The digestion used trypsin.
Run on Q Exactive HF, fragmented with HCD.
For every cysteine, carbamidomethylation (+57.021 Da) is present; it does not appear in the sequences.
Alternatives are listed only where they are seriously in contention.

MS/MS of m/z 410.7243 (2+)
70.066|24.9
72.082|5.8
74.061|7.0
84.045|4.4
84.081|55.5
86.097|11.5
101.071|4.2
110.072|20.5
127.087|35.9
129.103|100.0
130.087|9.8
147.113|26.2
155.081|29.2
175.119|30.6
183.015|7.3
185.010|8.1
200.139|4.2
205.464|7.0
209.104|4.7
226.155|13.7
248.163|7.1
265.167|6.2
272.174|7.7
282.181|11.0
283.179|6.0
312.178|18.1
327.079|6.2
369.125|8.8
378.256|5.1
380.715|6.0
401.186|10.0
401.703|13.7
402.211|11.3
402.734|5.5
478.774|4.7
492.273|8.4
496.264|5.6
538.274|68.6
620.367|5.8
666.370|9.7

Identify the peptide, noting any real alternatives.
GPKPEHR (confidence 0.95)

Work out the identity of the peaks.
70.066 P immonium
84.045 E-H2O immonium
84.081 K-NH3 immonium
110.072 H immonium
127.087 a2
155.081 b2
175.119 y1
226.155 internal PK
265.167 b3-H2O
283.179 b3
312.178 y2
402.211 precursor-NH3^2
538.274 y4
666.370 y5